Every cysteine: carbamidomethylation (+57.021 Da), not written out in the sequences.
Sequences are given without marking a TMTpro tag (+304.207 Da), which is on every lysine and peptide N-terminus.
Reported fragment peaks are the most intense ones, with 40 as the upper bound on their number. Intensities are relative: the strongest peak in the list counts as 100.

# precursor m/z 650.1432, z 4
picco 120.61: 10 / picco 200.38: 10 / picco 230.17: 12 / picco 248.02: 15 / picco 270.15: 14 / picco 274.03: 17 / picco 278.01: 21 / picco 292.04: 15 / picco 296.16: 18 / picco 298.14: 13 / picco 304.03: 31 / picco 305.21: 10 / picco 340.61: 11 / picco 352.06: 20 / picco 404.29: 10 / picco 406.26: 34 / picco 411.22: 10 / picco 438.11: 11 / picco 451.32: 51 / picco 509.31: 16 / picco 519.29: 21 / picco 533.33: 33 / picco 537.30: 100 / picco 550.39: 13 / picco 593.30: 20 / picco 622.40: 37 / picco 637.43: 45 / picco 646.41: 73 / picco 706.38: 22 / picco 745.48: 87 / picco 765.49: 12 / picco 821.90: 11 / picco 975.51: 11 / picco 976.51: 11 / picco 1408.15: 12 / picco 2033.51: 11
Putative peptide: VELVPPTPAEIPTAIQSVK - strong
Modified residues: only the fixed ones
Monoisotopic mass: 2596.5337 Da
Matched intensity: 49%
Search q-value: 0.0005
From protein: ATP synthase F(0) complex subunit g, mitochondrial (Atp5mg, Q9CPQ8)
Protein positions: 36-54
Measured neutral mass: 2596.544 Da
Order taken from the database: P5-I15
Identified fragments: 270.15 internal TPA, 296.16 internal PPT, 298.14 internal PAE, 404.29 b1, 451.32 y1, 533.33 b2, 550.39 y2, 593.30 internal PPTPAE, 622.40 y9-NH3++, 637.43 y3, 646.41 b3, 745.48 b4, 765.49 y4

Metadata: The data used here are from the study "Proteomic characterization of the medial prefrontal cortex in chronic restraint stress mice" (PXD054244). The sample was taken from Mus musculus. Conditions of this sample: material: medial prefrontal cortex. Enzyme used for proteolysis: trypsin. Source instrument: Orbitrap Fusion Lumos.